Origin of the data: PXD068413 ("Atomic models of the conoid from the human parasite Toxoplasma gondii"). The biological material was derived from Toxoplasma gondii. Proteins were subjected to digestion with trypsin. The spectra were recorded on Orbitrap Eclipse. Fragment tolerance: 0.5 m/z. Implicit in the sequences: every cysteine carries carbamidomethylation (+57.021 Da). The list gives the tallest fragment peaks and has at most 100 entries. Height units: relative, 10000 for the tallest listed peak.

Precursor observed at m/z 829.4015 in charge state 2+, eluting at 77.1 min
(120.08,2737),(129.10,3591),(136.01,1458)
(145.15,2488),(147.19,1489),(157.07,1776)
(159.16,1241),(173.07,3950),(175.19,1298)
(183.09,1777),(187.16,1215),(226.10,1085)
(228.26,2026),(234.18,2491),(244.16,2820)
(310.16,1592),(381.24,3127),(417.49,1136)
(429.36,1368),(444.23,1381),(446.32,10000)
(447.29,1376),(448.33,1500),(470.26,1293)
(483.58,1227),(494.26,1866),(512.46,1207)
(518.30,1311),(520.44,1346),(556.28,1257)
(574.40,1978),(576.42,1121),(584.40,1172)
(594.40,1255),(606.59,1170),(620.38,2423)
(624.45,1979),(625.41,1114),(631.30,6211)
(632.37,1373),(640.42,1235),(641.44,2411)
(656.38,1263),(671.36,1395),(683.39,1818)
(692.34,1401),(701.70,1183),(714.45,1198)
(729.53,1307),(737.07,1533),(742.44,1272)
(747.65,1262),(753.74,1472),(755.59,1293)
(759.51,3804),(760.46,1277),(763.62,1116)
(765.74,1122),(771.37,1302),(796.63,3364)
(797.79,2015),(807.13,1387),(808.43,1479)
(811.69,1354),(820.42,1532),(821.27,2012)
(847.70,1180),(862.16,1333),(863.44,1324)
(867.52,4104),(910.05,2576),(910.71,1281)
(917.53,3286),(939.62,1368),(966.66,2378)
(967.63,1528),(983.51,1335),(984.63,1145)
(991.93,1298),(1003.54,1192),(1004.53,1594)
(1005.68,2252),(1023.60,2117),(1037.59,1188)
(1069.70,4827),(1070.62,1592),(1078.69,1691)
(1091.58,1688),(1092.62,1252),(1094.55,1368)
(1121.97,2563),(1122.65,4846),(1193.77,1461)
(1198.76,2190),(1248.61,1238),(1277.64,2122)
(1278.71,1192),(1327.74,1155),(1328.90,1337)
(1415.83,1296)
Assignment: TAASEEGEELFLFSK [99%]
Molecular formula: C74H112N16O27
Theoretical neutral mass: 1656.7883 Da
Matched intensity: 23%
Bonds covered: 10 of 14
Protein: Transmembrane protein (TGME49_281640, S8GEV9)
Protein's organism: Toxoplasma gondii
Measured neutral mass: 1656.788 Da
Fragment assignments:
120.08: immonium F
129.10: y1-H2O
145.15: a2
147.19: y1
173.07: b2
226.10: b3-H2O
234.18: y2
244.16: b3
381.24: y3
494.26: y4
641.44: y5
820.42: prec-H2O(2+)
1069.70: y9
1070.62: y9+i
1198.76: y10
1277.64: b12
1278.71: b12+i
1327.74: y11